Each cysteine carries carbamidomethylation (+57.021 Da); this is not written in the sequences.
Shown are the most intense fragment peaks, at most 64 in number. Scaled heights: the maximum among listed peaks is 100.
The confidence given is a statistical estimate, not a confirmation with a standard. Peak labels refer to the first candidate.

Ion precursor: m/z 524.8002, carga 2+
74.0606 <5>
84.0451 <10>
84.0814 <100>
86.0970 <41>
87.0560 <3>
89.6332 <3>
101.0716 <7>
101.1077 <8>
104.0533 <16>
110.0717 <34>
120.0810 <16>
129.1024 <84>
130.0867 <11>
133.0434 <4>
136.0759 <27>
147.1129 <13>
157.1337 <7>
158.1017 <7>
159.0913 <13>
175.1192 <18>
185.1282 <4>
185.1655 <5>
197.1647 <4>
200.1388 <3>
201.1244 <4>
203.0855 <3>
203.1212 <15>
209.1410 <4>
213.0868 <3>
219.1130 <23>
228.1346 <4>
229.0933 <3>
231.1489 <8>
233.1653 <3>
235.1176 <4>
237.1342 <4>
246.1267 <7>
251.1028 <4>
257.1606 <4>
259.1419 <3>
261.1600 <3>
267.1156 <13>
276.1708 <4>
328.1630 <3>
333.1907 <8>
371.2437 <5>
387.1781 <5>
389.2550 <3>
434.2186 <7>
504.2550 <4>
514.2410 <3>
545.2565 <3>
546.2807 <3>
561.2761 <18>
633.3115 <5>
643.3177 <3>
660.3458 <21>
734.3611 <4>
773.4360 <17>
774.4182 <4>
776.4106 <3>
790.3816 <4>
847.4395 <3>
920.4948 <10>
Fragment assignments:
| m/z | ion |
|---|---|
| 147.1129 | y1 |
| 333.1907 | y2 |
| 504.2550 | y4 |
| 561.2761 | y5 |
| 660.3458 | y6 |
| 773.4360 | y7 |
| 920.4948 | y8 |
| 276.1708 | b2 |
| 389.2550 | b3 |
| 129.1024 | y1-18 |
| 130.0867 | y1-17 |
| 643.3177 | y6-17 |
| 259.1419 | b2-17 |
| 371.2437 | b3-18 |
| 101.1077 | a1 |
| 229.0933 | int. GGN |
| 328.1630 | int. VGGN |
| 84.0814 | immonium K-17 |
| 86.0970 | immonium L/I |
| 87.0560 | immonium N |
| 120.0810 | immonium F |
| 159.0913 | immonium W |
Best candidate: KFIVGGNWK, probability 99%
Modifications: none | Elemental formula: C51H77N13O11 | Theoretical neutral mass: 1047.5866 Da | Explained intensity: 56% | Bonds covered: 7 of 8 | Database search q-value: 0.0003 | Protein: Triosephosphate isomerase (M513_01417, A0A085NRR9) | Position in protein: 5-13 | Organism: Trichuris suis | Observed mass: 1047.586 Da | Stretches of unproven order: G6-N7

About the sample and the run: In terms of species, the sample is from Trichuris suis. Proteolysis: trypsin. Mass spectrometer used: Q Exactive.